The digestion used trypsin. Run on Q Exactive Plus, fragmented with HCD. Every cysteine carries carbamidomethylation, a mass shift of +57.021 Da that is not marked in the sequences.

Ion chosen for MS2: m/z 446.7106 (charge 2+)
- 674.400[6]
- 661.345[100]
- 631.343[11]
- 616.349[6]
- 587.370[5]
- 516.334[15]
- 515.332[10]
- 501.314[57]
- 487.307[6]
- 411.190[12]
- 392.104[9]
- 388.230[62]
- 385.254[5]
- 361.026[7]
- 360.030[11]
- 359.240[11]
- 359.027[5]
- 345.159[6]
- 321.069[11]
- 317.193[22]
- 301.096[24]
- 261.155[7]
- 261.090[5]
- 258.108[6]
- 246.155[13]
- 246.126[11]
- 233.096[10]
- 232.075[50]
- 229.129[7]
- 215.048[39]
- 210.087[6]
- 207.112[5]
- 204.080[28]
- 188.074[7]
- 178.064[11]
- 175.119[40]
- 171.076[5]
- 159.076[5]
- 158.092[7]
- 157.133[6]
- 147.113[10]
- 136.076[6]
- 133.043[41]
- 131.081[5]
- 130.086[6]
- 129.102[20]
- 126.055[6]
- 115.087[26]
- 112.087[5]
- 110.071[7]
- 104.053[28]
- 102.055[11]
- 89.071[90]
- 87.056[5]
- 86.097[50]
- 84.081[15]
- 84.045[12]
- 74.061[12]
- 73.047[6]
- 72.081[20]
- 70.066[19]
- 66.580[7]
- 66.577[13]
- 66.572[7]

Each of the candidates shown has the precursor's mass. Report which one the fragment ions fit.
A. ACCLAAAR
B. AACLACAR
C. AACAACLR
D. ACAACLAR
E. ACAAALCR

(A)
A count of matched b and y ions gives 9 for A, 3 for B, 2 for C, 6 for D and 4 for E.

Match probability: 99%
Fragment annotation:
175.119 y1
246.155 y2
317.193 y3
388.230 y4
501.314 y5
661.345 y6
411.190 y7^2+
232.075 b2
392.104 b3
158.092 y1-17
229.129 y2-17
204.080 a2
321.069 internal CC
345.159 internal CLA
86.097 imm L/I
112.087 imm R-17
133.043 imm C(cam)